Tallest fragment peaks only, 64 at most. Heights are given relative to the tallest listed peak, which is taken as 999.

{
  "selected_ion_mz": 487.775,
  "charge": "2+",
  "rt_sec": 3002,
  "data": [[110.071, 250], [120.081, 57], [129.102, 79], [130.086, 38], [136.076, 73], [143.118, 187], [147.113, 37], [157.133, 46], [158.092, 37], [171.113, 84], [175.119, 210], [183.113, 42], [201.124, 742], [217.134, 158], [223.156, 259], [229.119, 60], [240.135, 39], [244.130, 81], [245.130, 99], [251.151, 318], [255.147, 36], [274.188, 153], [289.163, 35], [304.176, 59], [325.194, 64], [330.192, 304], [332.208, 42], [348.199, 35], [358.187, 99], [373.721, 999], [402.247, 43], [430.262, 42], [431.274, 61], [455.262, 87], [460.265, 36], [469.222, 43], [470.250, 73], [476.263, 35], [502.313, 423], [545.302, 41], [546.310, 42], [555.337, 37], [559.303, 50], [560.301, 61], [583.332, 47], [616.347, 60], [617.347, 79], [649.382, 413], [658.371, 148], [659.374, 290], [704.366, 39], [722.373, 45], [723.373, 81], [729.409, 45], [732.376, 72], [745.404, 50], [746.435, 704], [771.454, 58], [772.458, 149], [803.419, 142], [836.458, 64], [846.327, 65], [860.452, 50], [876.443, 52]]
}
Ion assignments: 373.721 y6^2+, 201.124 a2, 746.435 y6, 502.313 y4, 649.382 y5, 175.119 y1, 217.134 PF-CO internal, 245.130 PF internal, 325.194 y5^2+, 431.274 y3, 229.119 b2, 120.081 immonium F, 729.409 y6-NH3, 430.262 y7^2+, 158.092 y1-NH3
Rank 1: DLPFAQKR (confident, 99%)
Modified residues: none; Molecular formula: C44H71N13O12; Calculated mass: 973.5345 Da; Share of listed intensity explained: 49%; Bond coverage: 6 of 7; Organism: Mycobacterium tuberculosis; Observed mass: 973.535 Da; Order taken from the database: Q6-K7

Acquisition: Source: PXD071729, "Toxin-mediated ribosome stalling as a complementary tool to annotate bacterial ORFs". The sample derives from Mycobacterium tuberculosis H37Rv. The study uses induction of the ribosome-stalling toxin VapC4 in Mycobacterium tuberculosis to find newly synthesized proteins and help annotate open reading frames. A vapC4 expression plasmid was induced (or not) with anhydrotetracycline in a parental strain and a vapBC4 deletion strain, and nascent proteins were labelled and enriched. Enzymatic digestion was performed using trypsin. The mass spectrometer was Orbitrap Eclipse.